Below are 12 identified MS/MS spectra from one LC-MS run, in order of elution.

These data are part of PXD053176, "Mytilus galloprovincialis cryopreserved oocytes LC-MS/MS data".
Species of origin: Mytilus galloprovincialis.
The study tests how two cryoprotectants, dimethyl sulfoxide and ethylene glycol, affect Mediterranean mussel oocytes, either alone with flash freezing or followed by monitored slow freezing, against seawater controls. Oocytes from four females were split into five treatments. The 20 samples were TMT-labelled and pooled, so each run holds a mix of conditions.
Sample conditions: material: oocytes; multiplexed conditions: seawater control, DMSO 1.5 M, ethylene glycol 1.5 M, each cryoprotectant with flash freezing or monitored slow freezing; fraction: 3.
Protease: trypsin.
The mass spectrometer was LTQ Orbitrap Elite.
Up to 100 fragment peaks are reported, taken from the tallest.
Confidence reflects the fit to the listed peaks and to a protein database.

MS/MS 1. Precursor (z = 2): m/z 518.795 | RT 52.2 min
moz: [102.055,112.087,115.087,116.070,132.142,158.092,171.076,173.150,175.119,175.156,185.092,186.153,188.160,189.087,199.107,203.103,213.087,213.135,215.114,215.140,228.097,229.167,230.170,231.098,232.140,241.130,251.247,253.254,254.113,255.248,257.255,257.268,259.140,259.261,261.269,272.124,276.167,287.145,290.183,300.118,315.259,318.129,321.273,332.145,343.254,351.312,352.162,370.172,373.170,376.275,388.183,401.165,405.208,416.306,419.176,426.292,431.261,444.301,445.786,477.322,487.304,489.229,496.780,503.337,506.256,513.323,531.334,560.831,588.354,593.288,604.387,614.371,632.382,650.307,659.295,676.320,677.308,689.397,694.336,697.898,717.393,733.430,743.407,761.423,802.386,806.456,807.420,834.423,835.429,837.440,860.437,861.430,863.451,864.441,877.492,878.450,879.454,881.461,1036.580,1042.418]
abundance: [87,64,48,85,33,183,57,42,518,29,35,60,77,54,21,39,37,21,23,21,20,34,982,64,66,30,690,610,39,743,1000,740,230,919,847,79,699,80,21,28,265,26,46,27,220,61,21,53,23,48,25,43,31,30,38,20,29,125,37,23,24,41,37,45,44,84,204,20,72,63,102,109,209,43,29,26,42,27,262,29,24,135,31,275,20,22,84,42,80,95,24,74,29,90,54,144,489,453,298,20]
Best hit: (tmt)-ITSTETR
Match probability: 99%
Formula: C40[13C]4H78N11[15N]O16 | Backbone bonds with an ion: 6 of 6
Identified fragments: y1 175.119, y2 276.167, y3 405.208, y4 506.256, y5 593.288, y6 694.336, b1 343.254, b2 444.301, b3 531.334, b4 632.382, b5 761.423, y1-NH3 158.092, y2-NH3 259.140, y3-NH3 388.183, y4-NH3 489.229, y6-H2O 676.320, y6-NH3 677.308, b2-H2O 426.292, b3-H2O 513.323, b4-H2O 614.371, b5-H2O 743.407, a1 315.259, a2 416.306, a3 503.337, a4 604.387, a5 733.430, parent 1036.580, internal-STE-H2O 300.118, internal-STE 318.129, internal-TET 332.145, internal-TSTE 419.176, imm(E) 102.055, imm(R-NH3) 112.087, whole tag 230.170

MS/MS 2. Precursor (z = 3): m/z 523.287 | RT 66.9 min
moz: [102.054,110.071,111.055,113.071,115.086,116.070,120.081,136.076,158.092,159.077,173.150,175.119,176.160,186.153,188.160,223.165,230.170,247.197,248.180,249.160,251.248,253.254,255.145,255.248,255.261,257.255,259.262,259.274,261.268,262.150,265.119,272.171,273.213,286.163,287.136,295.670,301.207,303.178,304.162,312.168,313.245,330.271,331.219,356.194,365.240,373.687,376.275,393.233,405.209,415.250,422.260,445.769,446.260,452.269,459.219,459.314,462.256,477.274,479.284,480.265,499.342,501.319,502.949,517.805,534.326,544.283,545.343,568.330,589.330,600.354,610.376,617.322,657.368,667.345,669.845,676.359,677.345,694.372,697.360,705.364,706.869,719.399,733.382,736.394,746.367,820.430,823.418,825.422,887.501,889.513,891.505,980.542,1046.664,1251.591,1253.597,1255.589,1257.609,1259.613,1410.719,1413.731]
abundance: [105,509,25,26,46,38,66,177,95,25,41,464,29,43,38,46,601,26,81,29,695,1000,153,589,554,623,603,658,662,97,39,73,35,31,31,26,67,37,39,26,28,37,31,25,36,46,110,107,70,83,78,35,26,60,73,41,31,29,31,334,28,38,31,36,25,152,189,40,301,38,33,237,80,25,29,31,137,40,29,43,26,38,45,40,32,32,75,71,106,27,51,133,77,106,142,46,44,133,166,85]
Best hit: (tmt)-ANFDK(tmt)ETER
Match probability: 90%
Formula: C62[13C]8H112N16[15N]2O22 | Backbone bonds with an ion: 7 of 8
Identified fragments: y1 175.119, y2 304.162, y3 405.209, y5 891.505, y5 2+ 446.260, b1 301.207, b2 415.250, b4 677.345, b5 2+ 517.805, y1-NH3 158.092, y2-NH3 287.136, a1 273.213, a3 534.326, imm(E) 102.054, imm(F) 120.081, whole tag 230.170
Looks chimeric with: (tmt)-YSHEYLGNTPR [z=3] - y2 272.171, b2 480.265, y5 544.283, b3 617.322, y6 657.368, b4 746.367, y7 820.430

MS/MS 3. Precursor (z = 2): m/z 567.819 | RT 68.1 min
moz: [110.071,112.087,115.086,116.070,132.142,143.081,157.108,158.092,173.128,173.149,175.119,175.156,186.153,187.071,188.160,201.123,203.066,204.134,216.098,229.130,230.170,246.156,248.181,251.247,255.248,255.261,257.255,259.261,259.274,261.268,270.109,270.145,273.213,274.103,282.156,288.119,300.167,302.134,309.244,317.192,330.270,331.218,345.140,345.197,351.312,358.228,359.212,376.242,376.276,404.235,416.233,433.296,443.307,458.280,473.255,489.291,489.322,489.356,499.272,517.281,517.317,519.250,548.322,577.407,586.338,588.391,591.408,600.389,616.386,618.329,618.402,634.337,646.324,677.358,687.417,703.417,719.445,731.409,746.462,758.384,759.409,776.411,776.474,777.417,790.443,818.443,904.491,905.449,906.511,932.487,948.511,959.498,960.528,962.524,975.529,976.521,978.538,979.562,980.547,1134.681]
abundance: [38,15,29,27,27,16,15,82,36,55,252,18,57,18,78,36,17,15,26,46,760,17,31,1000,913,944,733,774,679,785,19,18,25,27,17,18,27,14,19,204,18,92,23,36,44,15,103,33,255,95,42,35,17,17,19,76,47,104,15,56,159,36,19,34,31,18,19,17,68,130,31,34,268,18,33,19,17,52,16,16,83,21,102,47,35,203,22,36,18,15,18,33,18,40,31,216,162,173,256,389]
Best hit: (tmt)-SSIVSDAAR
Match probability: 90%
Formula: C44[13C]4H84N13[15N]O17 | Backbone bonds with an ion: 7 of 8
Identified fragments: y1 175.119, y2 246.156, y3 317.192, y5 519.250, y6 618.329, y7 731.409, b2 404.235, b3 517.317, b4 616.386, b5 703.417, b6 818.443, b8 960.528, y1-H2O 157.108, y1-NH3 158.092, y2-NH3 229.130, y3-NH3 300.167, a2 376.242, a3 489.322, a4 588.391, imm(R-NH3) 112.087, whole tag 230.170

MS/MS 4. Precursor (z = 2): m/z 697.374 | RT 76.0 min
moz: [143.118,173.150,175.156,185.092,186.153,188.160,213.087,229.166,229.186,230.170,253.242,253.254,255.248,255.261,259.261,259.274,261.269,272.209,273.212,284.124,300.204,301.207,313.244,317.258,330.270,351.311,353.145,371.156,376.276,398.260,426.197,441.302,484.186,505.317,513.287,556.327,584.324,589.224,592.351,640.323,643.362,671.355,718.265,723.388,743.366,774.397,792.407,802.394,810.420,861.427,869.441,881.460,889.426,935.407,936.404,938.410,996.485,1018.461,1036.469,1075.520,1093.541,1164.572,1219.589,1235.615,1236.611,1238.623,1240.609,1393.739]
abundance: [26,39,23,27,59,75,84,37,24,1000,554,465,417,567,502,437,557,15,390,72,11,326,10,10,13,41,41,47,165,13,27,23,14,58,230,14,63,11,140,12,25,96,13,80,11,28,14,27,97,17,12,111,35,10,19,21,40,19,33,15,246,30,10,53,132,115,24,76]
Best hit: (tmt)-APDASMSEK(tmt)
Match probability: 99%
Formula: C53[13C]8H102N12[15N]2O20S | Backbone bonds with an ion: 8 of 8
Identified fragments: y1 376.276, y2 505.317, y3 592.351, y4 723.388, y5 810.420, y6 881.460, y7 996.485, y8 1093.541, b1 301.207, b2 398.260, b3 513.287, b4 584.324, b5 671.355, b6 802.394, b7 889.426, b8 1018.461, y5-H2O 792.407, y8-H2O 1075.520, a1 273.212, a4 556.327, a5 643.362, a6 774.397, a7 861.427, parent 1393.739, internal-PDA 284.124, internal-PDAS 371.156, internal-PDASMS 589.224, whole tag 230.170

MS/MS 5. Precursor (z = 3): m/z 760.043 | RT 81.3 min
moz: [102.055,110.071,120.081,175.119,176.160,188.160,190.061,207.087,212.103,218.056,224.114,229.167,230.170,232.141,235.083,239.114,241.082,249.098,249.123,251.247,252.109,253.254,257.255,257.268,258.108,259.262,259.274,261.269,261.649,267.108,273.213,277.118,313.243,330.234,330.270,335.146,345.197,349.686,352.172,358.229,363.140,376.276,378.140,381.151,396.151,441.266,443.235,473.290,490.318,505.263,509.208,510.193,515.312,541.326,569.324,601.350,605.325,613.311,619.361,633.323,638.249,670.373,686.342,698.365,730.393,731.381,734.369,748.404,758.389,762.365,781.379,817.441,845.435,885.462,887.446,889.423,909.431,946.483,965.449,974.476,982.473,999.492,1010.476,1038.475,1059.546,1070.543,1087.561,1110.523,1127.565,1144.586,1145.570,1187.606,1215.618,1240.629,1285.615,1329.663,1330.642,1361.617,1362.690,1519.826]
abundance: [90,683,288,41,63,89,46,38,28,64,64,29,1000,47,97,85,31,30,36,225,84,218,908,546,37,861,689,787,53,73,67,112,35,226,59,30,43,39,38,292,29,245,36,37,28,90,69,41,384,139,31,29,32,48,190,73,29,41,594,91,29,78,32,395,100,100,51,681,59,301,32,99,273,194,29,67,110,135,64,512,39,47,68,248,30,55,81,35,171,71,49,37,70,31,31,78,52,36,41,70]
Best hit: (tmt)-QM(ox)QEFEIGANHEENK(tmt)
Match probability: 99%
Formula: C91[13C]8H154N24[15N]2O33S | Backbone bonds with an ion: 13 of 14
Identified fragments: y1 376.276, y2 490.318, y3 619.361, y4 748.404, y5 885.462, y5 2+ 443.235, y7 1070.543, y8 1127.565, b1 358.229, b2 505.263, b3 633.323, b4 762.365, b5 909.431, b6 1038.475, y2-NH3 473.290, y3-H2O 601.350, y4-H2O 730.393, y4-NH3 731.381, y6-NH3 982.473, b2-CH4SO 441.266, b3-CH4SO 569.324, b4-CH4SO 698.365, b5-CH4SO 845.435, b6-CH4SO 974.476, b7-CH4SO 1087.561, b8-CH4SO 1144.586, b9-CH4SO 1215.618, b10-CH4SO 1329.663, a1 330.234, a3 605.325, a4 734.369, a6 1010.476, internal-NHE-H2O 363.140, internal-HEE-H2O 378.140, internal-NHE 381.151, internal-HEE 396.151, internal-NHEE 510.193, imm(E) 102.055, imm(H) 110.071, imm(F) 120.081, whole tag 230.170

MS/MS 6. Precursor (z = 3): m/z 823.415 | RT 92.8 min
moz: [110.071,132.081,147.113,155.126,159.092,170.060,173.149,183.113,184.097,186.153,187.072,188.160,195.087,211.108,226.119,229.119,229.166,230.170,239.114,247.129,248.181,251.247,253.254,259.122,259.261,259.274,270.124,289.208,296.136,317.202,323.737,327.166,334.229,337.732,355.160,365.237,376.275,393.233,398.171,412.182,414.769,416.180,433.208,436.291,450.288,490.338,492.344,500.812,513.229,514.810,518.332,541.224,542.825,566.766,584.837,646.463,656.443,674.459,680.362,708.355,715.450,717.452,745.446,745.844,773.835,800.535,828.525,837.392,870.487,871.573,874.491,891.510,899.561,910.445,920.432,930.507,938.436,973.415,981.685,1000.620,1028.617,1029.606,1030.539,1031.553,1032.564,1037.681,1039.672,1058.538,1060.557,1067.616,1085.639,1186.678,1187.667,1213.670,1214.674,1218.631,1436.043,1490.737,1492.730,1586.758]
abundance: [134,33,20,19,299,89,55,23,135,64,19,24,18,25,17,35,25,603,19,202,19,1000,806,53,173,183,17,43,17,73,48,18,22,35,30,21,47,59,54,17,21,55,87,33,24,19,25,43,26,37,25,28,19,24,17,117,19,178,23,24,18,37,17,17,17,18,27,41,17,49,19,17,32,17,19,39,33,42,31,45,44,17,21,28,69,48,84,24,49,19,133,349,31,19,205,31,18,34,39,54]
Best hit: (tmt)-YPSMETHGELQYQGNQK(tmt)
Match probability: 90%
Formula: C102[13C]8H168N26[15N]2O34S | Backbone bonds with an ion: 6 of 16
Identified fragments: y1 376.275, b1 393.233, b4 708.355, b5 837.392, b6 938.436, b8 2+ 566.766, b6-H2O 920.432, a1 365.237, a4 680.362, a6 910.445, imm(H) 110.071, whole tag 230.170

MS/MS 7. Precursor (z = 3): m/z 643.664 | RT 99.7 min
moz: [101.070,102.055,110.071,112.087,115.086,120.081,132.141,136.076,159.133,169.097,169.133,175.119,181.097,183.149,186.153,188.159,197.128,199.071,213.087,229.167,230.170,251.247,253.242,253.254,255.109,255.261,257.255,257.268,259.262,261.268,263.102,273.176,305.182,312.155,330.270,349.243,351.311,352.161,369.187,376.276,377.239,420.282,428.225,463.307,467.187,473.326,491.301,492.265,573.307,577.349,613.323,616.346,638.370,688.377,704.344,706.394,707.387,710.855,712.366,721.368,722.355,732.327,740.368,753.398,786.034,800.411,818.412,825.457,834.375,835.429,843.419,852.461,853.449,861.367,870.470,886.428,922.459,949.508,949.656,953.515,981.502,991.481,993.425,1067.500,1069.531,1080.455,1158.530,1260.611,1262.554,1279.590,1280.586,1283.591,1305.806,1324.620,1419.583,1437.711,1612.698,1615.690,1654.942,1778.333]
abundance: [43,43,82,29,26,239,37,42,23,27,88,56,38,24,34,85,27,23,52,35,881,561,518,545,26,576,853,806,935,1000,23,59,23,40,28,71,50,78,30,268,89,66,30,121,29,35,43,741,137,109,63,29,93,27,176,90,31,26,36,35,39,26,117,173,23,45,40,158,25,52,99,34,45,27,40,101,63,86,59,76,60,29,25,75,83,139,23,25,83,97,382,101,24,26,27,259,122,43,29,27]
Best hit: (tmt)-FDPDRFSEENSK(tmt)
Match probability: 99%
Formula: C79[13C]8H131N19[15N]2O28 | Backbone bonds with an ion: 10 of 11
Identified fragments: y1 376.276, y2 463.307, y3 577.349, y4 706.394, y5 835.429, y6 922.459, y7 1069.531, y8 2+ 613.323, y10 1437.711, b1 377.239, b2 492.265, b4 704.344, y4-H2O 688.377, y5-NH3 818.412, y10-NH3 2+ 710.855, b5-NH3 843.419, a1 349.243, imm(E) 102.055, imm(R-NH3) 112.087, imm(F) 120.081, whole tag 230.170

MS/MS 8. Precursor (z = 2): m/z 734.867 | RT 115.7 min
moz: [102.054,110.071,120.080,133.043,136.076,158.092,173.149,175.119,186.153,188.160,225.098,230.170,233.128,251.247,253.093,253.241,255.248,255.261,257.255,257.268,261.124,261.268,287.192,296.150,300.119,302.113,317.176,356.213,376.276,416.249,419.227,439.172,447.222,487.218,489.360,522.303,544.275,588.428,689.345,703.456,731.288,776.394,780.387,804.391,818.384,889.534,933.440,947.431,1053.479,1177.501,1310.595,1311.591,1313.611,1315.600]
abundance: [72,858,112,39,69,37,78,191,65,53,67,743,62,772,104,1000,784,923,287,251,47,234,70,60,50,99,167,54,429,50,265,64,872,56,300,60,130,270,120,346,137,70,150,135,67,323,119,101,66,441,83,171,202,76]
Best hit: (tmt)-WGTDEETFVR
Match probability: 90%
Formula: C63[13C]4H98N15[15N]O21 | Backbone bonds with an ion: 5 of 9
Identified fragments: y1 175.119, y4 522.303, y6 780.387, y9 1053.479, b1 416.249, b4 689.345, b5 818.384, b6 947.431, y1-NH3 158.092, imm(E) 102.054, imm(F) 120.080, whole tag 230.170

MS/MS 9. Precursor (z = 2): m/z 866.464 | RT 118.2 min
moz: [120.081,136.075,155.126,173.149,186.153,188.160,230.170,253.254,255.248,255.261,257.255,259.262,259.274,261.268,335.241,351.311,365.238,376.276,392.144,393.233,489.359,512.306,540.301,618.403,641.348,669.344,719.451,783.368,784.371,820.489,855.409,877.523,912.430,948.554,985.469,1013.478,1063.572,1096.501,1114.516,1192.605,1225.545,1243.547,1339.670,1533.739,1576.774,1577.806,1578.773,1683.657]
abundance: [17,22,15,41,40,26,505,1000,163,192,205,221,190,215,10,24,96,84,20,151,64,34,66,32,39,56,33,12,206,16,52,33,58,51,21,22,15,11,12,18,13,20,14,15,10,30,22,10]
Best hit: (tmt)-YFEDAGTTELK(tmt)
Match probability: 99%
Formula: C73[13C]8H124N14[15N]2O25 | Backbone bonds with an ion: 10 of 10
Identified fragments: y1 376.276, y2 489.359, y3 618.403, y4 719.451, y5 820.489, y6 877.523, y7 948.554, y8 1063.572, b1 393.233, b2 540.301, b3 669.344, b4 784.371, b5 855.409, b6 912.430, b7 1013.478, b8 1114.516, b9-H2O 1225.545, a1 365.238, a2 512.306, a3 641.348, internal-FED 392.144, imm(F) 120.081, imm(Y) 136.075, whole tag 230.170

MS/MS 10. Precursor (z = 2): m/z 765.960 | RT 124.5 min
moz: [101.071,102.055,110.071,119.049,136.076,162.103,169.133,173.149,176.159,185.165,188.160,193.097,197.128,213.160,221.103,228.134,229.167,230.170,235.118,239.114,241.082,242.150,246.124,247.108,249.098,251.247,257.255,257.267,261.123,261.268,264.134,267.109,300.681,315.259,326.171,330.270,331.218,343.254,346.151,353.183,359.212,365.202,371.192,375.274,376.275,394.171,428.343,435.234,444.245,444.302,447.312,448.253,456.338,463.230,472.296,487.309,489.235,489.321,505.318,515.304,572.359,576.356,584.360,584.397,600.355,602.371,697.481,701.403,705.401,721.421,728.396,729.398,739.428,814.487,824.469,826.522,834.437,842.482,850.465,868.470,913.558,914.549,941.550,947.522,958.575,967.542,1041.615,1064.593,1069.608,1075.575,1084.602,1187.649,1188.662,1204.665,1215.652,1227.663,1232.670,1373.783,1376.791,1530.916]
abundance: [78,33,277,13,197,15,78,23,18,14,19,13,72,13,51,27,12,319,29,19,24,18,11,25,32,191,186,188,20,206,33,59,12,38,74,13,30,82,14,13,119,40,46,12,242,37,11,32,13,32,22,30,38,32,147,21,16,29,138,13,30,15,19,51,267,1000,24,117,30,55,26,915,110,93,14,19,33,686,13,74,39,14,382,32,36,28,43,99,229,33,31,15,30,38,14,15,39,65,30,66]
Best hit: (tmt)-LIQLEEEAK(tmt)
Match probability: 90%
Formula: C63[13C]8H121N13[15N]2O21 | Backbone bonds with an ion: 8 of 8
Identified fragments: y1 376.275, y2 447.312, y3 576.356, y4 705.401, y5 834.437, y6 947.522, y7 1075.575, y8 1188.662, b1 343.254, b2 456.338, b3 584.397, b4 697.481, b5 826.522, b7 1084.602, a1 315.259, a2 428.343, parent 1530.916, imm(Q) 101.071, imm(E) 102.055, whole tag 230.170
Looks chimeric with: (tmt)-ELQELVQYPVEHPEK(tmt) [z=3] - b2 472.296, y2 505.318, b3 600.355, y3 602.371, b4 729.398, y4 739.428, b5 842.482, y5 868.470, b6 941.550, y6 967.542, y7 1064.593, b7 1069.608, y8 1227.663, b8 1232.670

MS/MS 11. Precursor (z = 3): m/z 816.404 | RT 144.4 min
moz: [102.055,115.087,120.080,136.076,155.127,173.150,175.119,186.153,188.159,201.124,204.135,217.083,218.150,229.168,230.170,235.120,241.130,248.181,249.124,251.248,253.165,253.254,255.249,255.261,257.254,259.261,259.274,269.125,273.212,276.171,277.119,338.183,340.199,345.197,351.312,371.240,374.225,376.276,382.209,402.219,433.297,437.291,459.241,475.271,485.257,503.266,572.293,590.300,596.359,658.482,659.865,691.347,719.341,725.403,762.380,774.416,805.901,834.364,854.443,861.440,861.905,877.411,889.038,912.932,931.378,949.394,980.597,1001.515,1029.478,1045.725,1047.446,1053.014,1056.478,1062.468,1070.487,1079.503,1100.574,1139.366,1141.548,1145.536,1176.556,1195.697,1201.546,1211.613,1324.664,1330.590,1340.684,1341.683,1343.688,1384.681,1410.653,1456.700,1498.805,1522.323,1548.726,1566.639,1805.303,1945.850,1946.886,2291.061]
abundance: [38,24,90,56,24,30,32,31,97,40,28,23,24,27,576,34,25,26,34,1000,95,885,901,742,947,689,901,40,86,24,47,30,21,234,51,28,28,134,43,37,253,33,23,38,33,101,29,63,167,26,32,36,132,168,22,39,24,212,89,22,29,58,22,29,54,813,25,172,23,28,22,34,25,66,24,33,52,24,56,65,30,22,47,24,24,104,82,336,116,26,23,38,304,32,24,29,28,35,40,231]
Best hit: (tmt)-DGTSEDDIREVFEEYGK(tmt)
Match probability: 99%
Formula: C100[13C]8H165N23[15N]2O39 | Backbone bonds with an ion: 14 of 16
Identified fragments: y1 376.276, y2 433.297, y3 596.359, y4 725.403, y5 854.443, y6 1001.515, y7 1100.574, y10 1498.805, b1 345.197, b2 402.219, b3 503.266, b4 590.300, b5 719.341, b6 834.364, b7 949.394, b13 2+ 861.905, y8-H2O 1211.613, b3-H2O 485.257, b4-H2O 572.293, b7-H2O 931.378, b9-NH3 1201.546, b10-NH3 1330.590, a2 374.225, a3 475.271, a5 691.347, imm(E) 102.055, imm(F) 120.080, imm(Y) 136.076, whole tag 230.170

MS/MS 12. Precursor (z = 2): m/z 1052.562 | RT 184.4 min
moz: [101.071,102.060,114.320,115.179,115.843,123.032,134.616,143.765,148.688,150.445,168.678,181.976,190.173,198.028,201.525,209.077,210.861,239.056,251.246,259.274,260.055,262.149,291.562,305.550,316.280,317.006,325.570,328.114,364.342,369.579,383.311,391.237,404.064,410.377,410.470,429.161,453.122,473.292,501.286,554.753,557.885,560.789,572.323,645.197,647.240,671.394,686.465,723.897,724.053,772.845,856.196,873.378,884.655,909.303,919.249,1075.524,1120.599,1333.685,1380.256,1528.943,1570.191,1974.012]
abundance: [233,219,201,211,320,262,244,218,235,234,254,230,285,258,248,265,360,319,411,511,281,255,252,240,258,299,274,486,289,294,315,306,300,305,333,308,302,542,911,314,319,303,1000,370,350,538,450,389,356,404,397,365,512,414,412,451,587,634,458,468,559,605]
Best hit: (tmt)-DGVAVTPDDEIFQLLSR
Match probability: 90%
Formula: C90[13C]4H151N22[15N]O31 | Backbone bonds with an ion: 5 of 16
Identified fragments: y2 262.149, y9 1120.599, b3 501.286, b4 572.323, b5 671.394, a3 473.292, imm(Q) 101.071